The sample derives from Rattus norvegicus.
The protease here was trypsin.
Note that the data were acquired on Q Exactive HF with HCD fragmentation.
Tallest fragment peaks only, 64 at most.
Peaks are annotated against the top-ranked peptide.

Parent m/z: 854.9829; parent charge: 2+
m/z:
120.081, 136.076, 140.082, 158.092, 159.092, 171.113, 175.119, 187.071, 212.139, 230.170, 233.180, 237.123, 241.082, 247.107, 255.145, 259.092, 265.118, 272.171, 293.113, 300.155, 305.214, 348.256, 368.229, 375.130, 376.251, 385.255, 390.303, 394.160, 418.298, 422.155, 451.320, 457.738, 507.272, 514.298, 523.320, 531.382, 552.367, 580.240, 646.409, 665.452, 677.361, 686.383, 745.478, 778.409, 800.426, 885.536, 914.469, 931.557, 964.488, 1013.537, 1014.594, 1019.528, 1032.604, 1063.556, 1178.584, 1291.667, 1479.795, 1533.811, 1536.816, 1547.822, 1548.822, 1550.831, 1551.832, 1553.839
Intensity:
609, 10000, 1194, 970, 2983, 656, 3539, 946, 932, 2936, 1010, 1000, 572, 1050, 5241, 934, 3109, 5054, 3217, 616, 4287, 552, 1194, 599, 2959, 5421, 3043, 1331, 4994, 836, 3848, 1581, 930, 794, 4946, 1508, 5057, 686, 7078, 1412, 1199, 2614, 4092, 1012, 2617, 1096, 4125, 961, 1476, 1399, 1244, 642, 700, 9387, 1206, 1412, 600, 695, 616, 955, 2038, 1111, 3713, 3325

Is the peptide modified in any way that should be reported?
Yes. Mods: a TMTpro tag on the N-terminus.

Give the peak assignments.
ion	m/z
y1+	175.119
y2+	272.171
y3+	385.255
y4+	514.298
y5+	677.361
y6+	778.409
y7+	964.488
y8+	1063.556
y9+	1178.584
y10+	1291.667
b1+	418.298
b2+	531.382
b3+	646.409
b4+	745.478
b5+	931.557
b6+	1032.604
y1-NH3+	158.092
y2-NH3+	255.145
y3-NH3+	368.229
b6-H2O+	1014.594
a1+	390.303
int. TY-CO	237.123
int. TY-H2O	247.107
int. TY	265.118
int. YE	293.113
int. TYE	394.160
int. WTYE	580.240
immonium Y	136.076
immonium W	159.092
tag ion	305.214

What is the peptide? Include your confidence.
[TMTpro]-LLDVWTYELPR (confidence 99%)
Probably co-isolated: [TMTpro]-AFYNNVLGEYEEYITK[TMTpro], 3+, precursor 854.45. Ions: y1+ 451.320, b2+ 523.320, y2+ 552.367, y3+ 665.452, b3+ 686.383, b4+ 800.426, b5+ 914.469, b6+ 1013.537